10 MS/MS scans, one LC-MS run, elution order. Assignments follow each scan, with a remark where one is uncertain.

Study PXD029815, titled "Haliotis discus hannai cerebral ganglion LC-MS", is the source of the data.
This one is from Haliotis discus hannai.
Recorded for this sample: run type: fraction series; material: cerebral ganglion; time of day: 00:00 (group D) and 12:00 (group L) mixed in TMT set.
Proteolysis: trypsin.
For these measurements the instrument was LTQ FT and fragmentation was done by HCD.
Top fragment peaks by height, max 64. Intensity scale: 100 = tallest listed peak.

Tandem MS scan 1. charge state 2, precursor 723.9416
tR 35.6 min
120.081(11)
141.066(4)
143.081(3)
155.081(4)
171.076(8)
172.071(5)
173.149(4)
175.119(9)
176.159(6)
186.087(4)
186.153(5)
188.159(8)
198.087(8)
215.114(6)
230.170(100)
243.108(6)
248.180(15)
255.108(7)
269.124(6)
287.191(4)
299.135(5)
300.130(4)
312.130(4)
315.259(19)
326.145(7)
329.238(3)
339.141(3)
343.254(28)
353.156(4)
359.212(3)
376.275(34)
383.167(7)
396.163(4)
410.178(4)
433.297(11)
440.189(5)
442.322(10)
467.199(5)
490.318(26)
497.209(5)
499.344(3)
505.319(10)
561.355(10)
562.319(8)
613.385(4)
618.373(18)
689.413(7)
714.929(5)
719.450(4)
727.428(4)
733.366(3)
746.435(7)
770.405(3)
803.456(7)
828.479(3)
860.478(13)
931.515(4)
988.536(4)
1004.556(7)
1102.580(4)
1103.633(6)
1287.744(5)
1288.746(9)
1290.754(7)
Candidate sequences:
- (+229.16)-IVGNNTLEK(+229.16) isolated at M+1 99%
Calculated monoisotopic mass: 1444.8655 Da
Intensity explained: 42%
Bond coverage: 8 of 8
Peaks accounted for:
tag ion: 230.170
a1: 315.259
b1: 343.254
y1: 376.275
b2: 442.322
b3: 499.344
y2: 505.319
b4: 613.385
precursor-NH3++: 714.929
y4: 719.450
b5: 727.428
b6: 828.479
y7: 1004.556
y8: 1103.633

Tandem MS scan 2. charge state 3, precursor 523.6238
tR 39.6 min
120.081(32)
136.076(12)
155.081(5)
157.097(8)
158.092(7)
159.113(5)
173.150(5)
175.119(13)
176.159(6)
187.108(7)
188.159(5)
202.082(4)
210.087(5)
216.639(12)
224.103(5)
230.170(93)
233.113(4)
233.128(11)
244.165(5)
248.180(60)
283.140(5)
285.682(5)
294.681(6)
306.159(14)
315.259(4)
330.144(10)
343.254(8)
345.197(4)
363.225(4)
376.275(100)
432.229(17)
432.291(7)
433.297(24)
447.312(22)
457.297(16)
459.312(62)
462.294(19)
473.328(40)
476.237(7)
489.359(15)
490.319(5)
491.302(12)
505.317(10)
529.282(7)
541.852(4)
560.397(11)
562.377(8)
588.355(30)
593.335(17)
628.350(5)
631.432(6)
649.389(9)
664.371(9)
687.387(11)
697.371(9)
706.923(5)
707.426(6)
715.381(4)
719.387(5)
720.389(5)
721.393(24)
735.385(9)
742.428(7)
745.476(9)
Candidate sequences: unknown

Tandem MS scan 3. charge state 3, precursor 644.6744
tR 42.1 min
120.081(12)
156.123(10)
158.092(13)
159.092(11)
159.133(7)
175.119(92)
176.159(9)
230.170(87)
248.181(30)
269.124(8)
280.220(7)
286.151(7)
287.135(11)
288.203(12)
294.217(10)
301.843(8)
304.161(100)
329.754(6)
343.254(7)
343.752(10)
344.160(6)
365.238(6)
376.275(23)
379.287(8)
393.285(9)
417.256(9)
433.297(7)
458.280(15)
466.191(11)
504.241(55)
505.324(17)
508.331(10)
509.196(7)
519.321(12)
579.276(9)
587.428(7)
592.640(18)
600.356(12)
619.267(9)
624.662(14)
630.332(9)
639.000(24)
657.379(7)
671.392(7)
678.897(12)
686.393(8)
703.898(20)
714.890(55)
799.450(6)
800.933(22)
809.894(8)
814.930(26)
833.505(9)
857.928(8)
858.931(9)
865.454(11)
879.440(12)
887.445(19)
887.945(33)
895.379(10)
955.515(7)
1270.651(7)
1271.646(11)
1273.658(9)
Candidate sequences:
- (+229.16)-K(+229.16)VVTEFEDAEER plus a sodium ion in place of a proton (+21.982 Da), site not determined 90%
Peaks accounted for:
immonium F: 120.081
y1-NH3: 158.092
y1: 175.119
tag ion: 230.170
y2-H2O: 286.151
y2-NH3: 287.135
b1++: 294.217
y2: 304.161
b2++: 343.752
b3++: 393.285
y4: 504.241
b5++: 508.331
b1: 587.428
y5: 619.267
precursor-NH3+++: 639.000
b7++: 657.379
b8++: 714.890
b10++: 814.930

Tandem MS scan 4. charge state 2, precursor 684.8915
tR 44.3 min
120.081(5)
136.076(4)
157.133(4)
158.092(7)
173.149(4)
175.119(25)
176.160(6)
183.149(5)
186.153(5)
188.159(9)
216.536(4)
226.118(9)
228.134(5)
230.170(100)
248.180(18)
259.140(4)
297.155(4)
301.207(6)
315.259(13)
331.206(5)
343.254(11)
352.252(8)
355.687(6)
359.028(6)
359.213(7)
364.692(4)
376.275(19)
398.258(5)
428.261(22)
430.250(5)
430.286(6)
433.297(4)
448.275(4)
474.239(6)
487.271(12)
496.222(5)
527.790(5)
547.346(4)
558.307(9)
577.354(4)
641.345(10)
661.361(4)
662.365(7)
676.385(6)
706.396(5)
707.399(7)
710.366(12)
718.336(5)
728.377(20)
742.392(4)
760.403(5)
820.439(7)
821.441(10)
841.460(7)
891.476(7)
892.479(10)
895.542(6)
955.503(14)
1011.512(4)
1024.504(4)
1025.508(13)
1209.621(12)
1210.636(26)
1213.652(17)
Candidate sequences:
- (+229.16)-ISFENAVTTR isolated at M+2 90%
Calculated monoisotopic mass: 1365.7455 Da
Intensity explained: 40%
Bond coverage: 7 of 9
Peaks accounted for:
immonium F: 120.081
y1-NH3: 158.092
y1: 175.119
tag ion: 230.170
y2-NH3: 259.140
a1: 315.259
b1: 343.254
b2: 430.286
b3: 577.354
y6: 661.361
y6 isotope: 662.365
b4: 706.396
b4 isotope: 707.399
b5: 820.439
b5 isotope: 821.441
b6: 891.476
b6 isotope: 892.479
y9: 1024.504
y9 isotope: 1025.508

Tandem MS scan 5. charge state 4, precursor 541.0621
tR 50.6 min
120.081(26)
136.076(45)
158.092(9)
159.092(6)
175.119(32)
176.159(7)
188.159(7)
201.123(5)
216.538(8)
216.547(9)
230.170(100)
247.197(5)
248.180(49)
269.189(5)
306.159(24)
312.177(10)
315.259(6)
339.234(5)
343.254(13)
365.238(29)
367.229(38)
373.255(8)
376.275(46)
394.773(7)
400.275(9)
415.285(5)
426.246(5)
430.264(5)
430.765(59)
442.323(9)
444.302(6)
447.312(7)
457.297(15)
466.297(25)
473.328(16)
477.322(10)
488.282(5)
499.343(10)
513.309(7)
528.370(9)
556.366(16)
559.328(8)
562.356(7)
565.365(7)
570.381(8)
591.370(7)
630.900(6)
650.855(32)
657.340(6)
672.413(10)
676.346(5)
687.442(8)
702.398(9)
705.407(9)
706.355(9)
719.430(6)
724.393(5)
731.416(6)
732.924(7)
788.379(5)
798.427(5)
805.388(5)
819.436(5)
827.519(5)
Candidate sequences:
- (+229.16)-HVVFGK(+229.16)VEEGMDVVR isolated at M+2 90%
Calculated monoisotopic mass: 2158.1974 Da
Intensity explained: 30%
Bond coverage: 9 of 14
Peaks accounted for:
immonium F: 120.081
y1-NH3: 158.092
y1: 175.119
tag ion: 230.170
a1: 339.234
b1: 367.229
y3: 373.255
b2: 466.297
y4: 488.282
b3: 565.365
y6: 676.346
y11++: 724.393
y7: 805.388

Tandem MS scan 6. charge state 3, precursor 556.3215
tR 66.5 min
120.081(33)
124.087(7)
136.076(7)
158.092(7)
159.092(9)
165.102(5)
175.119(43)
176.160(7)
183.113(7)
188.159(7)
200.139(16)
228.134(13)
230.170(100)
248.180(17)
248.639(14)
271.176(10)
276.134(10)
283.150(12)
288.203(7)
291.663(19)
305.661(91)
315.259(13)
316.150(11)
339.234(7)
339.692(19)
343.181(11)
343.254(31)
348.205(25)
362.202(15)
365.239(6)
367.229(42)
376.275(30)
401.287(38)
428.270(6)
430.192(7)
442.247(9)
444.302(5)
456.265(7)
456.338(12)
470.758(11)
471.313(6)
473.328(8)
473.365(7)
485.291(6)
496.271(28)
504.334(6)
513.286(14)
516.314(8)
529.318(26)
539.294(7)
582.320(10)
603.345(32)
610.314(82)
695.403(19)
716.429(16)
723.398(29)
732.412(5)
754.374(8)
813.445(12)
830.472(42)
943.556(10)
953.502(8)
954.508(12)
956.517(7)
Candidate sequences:
- (+229.16)-HENIINISDILR isolated at M+1 99%
Calculated monoisotopic mass: 1664.9413 Da
Intensity explained: 61%
Bond coverage: 11 of 11
Peaks accounted for:
y1-NH3: 158.092
y1: 175.119
internal NI-CO: 200.139
internal NI: 228.134
tag ion: 230.170
b2++: 248.639
y2-NH3: 271.176
y2: 288.203
b3++: 305.661
internal ISD: 316.150
a1: 339.234
b4++: 362.202
b1: 367.229
y3: 401.287
internal NISD: 430.192
b2: 496.271
y4: 516.314
a3: 582.320
y5: 603.345
b3: 610.314
a4: 695.403
y6: 716.429
b4: 723.398
y7-NH3: 813.445
y7: 830.472
y8: 943.556

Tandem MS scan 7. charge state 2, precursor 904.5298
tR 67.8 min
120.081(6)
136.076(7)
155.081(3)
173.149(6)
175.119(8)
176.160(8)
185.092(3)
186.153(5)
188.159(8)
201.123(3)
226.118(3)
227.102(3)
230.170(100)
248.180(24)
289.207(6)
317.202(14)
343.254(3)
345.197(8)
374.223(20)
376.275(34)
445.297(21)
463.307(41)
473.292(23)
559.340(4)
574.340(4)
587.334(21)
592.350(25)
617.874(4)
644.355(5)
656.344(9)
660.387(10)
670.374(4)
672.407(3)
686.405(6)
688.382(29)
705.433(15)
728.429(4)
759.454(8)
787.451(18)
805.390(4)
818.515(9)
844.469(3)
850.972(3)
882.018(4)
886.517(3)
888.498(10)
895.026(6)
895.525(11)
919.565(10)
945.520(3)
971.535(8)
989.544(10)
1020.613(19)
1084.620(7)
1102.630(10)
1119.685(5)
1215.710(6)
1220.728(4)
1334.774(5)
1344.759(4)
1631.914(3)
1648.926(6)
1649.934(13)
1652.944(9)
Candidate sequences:
- (+229.16)-SGVNTVTTLIESK(+229.16) isolated at M+1 99%
Calculated monoisotopic mass: 1806.0504 Da
Intensity explained: 75%
Bond coverage: 12 of 12
Peaks accounted for:
internal TV: 201.123
tag ion: 230.170
a1: 289.207
b1: 317.202
b2: 374.223
y1: 376.275
a3: 445.297
y2: 463.307
b3: 473.292
a4: 559.340
y3-H2O: 574.340
b4: 587.334
y3: 592.350
a5: 660.387
b5-H2O: 670.374
b5: 688.382
y4: 705.433
a6: 759.454
b6: 787.451
y5: 818.515
b7: 888.498
precursor-H2O++: 895.026
precursor-NH3++: 895.525
y6: 919.565
b8-H2O: 971.535
b8: 989.544
y7: 1020.613
b9-H2O: 1084.620
b9: 1102.630
y8: 1119.685
b10: 1215.710
y9: 1220.728
y10: 1334.774
b11: 1344.759

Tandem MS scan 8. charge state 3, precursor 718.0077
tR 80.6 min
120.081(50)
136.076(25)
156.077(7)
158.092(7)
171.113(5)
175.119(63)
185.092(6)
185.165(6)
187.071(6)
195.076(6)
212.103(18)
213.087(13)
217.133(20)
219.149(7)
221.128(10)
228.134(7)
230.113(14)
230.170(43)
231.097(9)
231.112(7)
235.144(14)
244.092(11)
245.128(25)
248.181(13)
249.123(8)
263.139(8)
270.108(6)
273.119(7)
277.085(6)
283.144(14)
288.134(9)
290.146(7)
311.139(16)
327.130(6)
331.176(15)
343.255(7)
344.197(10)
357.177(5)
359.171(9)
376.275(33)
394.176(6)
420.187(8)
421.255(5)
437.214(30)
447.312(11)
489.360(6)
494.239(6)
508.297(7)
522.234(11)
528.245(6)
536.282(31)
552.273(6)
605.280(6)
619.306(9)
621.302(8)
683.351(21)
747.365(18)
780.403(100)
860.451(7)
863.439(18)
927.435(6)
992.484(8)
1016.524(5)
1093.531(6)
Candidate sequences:
- AGTFYVLGGETEM(+15.99)PFVFDR 90%
Calculated monoisotopic mass: 2150.9983 Da
Precursor error: +1.4 ppm
Intensity explained: 71%
Bond coverage: 8 of 18
Peaks accounted for:
immonium F: 120.081
immonium Y: 136.076
y1-NH3: 158.092
internal LG: 171.113
y1: 175.119
internal GE: 187.071
b3-H2O: 212.103
internal ET-H2O: 213.087
internal PF-CO: 217.133
internal TF-CO: 221.128
internal LGG: 228.134
b3: 230.113
internal ET: 231.097
internal TF-H2O: 231.112
internal YV-CO: 235.144
internal GGE: 244.092
internal PF: 245.128
internal TF: 249.123
internal YV: 263.139
y2-NH3: 273.119
internal EM(+15.99): 277.085
internal FY-CO: 283.144
y2: 290.146
internal FY: 311.139
internal PFV: 344.197
internal LGGE: 357.177
b4-H2O: 359.171
y3-NH3: 420.187
y3: 437.214
b5-H2O: 522.234
y4: 536.282
b6-H2O: 621.302
y5: 683.351
y6: 780.403
y7-CH4SO: 863.439
y7: 927.435
y8-CH4SO: 992.484
y9-CH4SO: 1093.531

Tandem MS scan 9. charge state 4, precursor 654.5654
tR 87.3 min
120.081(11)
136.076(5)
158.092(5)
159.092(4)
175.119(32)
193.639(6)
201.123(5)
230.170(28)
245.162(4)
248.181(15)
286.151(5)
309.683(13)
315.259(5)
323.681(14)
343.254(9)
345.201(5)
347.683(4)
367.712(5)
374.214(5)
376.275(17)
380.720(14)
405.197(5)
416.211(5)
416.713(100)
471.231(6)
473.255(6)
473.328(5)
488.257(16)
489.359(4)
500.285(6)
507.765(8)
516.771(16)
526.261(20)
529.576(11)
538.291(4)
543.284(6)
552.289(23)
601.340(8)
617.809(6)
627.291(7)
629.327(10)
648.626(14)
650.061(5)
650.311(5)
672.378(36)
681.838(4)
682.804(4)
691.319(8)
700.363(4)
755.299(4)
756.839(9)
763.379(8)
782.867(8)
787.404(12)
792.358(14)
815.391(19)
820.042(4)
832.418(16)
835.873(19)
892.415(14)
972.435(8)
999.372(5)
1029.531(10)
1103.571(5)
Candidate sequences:
- (+229.16)-RMEADISAMQSDLEDAINAQR, carrying a sodium ion in place of a proton (+21.982 Da) at an undetermined site 90%
Peaks accounted for:
y1-NH3: 158.092
y1: 175.119
b1++: 193.639
internal IS: 201.123
tag ion: 230.170
y2-NH3: 286.151
b3++: 323.681
y3: 374.214
b5++: 416.713
y4-NH3: 471.231
b6++: 473.255
y4: 488.257
b2-NH3: 500.285
b7-H2O++: 507.765
b7++: 516.771
y9++: 526.261
b8-H2O++: 543.284
b8++: 552.289
y5: 601.340
b9++: 617.809
y11++: 627.291
b3-NH3: 629.327
precursor-H2O++++: 650.061
precursor-NH3++++: 650.311
y6: 672.378
b10++: 681.838
y12-NH3++: 682.804
y12++: 691.319
b4-NH3: 700.363
y13++: 756.839
b12++: 782.867
y7: 787.404
y14++: 792.358
b5-NH3: 815.391
b5: 832.418
y15++: 835.873
y16++: 892.415
b15++: 972.435
b8: 1103.571

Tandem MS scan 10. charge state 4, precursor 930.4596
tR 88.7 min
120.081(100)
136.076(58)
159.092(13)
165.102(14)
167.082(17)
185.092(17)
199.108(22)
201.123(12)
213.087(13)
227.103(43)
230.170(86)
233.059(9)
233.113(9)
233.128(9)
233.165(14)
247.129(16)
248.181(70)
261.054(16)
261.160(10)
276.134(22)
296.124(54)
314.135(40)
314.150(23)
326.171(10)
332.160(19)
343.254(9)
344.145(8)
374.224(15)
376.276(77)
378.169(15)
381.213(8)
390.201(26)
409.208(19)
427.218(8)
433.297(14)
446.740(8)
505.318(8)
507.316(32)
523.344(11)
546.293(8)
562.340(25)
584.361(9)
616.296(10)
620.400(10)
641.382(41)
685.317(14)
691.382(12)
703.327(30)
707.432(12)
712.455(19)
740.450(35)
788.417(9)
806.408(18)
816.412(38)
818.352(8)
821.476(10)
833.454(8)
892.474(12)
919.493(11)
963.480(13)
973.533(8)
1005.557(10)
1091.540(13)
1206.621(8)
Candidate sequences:
- (+229.16)-GSPIGVPYWDWTK(+229.16)PMTHLPDLAASEDYVD 85%
- another sequence or form 15%
Calculated monoisotopic mass: 3717.8431 Da
Precursor error: -9.1 ppm
Intensity explained: 23%
Bond coverage: 6 of 28
Peaks accounted for:
immonium Y: 136.076
immonium W: 159.092
tag ion: 230.170
y2: 233.113
b2: 374.224
y3-H2O: 378.169
b4: 584.361
b5: 641.382
a6: 712.455
b6: 740.450
b13++: 973.533